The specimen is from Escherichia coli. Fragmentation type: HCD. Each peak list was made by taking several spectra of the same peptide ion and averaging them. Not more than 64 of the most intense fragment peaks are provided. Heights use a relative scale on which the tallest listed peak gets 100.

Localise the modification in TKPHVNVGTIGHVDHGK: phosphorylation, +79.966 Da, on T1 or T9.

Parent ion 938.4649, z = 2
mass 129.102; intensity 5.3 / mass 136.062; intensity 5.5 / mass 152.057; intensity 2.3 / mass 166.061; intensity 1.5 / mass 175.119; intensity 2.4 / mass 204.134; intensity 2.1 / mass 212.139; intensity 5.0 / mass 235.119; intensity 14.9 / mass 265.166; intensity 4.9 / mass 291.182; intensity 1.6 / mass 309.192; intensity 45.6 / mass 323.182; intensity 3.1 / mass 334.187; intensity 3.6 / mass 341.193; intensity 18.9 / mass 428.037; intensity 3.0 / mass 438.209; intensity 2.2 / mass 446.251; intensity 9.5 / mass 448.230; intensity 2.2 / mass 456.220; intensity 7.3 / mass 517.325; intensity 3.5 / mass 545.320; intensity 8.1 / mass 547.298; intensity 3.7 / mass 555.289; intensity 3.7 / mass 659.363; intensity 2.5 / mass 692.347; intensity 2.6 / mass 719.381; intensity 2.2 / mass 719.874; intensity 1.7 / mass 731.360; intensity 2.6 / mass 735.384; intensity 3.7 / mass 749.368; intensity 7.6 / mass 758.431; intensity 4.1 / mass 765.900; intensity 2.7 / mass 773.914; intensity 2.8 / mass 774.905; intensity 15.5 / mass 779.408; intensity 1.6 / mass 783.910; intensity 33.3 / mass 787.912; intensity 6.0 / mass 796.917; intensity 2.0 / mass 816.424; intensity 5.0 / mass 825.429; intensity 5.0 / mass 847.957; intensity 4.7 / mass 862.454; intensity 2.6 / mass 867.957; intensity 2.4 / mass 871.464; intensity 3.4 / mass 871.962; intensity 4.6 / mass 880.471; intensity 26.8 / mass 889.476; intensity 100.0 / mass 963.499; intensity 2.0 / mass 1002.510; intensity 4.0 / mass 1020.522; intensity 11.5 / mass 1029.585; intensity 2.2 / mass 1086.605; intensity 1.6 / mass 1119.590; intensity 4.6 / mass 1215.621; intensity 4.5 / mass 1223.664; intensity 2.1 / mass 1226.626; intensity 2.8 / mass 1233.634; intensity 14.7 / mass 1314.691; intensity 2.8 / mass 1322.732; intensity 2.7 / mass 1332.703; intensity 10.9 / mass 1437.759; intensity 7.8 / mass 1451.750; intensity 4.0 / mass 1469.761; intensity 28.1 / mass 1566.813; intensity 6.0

site: T1 | peptide: T[+79.9663]KPHVNVGTIGHVDHGK. T1 fits y15(2+) at 783.910, y12 at 1233.634 and y14 at 1469.761; the alternative, T9, fails to.

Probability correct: 99%
Annotation: 129.102 = y1-H2O; 204.134 = y2; 212.139 = b2-H3PO4; 235.119 = PH internal; 309.192 = b3-H3PO4; 323.182 = y3-H2O; 334.187 = PHV internal; 341.193 = y3; 438.209 = y4-H2O; 446.251 = b4-H3PO4; 448.230 = PHVN internal; 456.220 = y4; 545.320 = b5-H3PO4; 547.298 = PHVNV internal; 555.289 = y5; 659.363 = b6-H3PO4; 692.347 = y6; 719.381 = b14-H3PO4(2+); 719.874 = b14-H3PO4(2+) isotope; 731.360 = y7-H2O; 735.384 = y14(2+); 749.368 = y7; 758.431 = b7-H3PO4; 774.905 = y15-H2O(2+); 783.910 = y15(2+); 787.912 = b15-H3PO4(2+); 816.424 = b16-H3PO4(2+); 847.957 = y16(2+); 862.454 = y8; 889.476 = precursor-H3PO4(2+); 963.499 = y9; 1002.510 = y10-H2O; 1020.522 = y10; 1029.585 = b10-H3PO4; 1086.605 = b11-H3PO4; 1119.590 = y11; 1215.621 = y12-H2O; 1223.664 = b12-H3PO4; 1233.634 = y12; 1314.691 = y13-H2O; 1322.732 = b13-H3PO4; 1332.703 = y13; 1437.759 = b14-H3PO4; 1451.750 = y14-H2O; 1469.761 = y14; 1566.813 = y15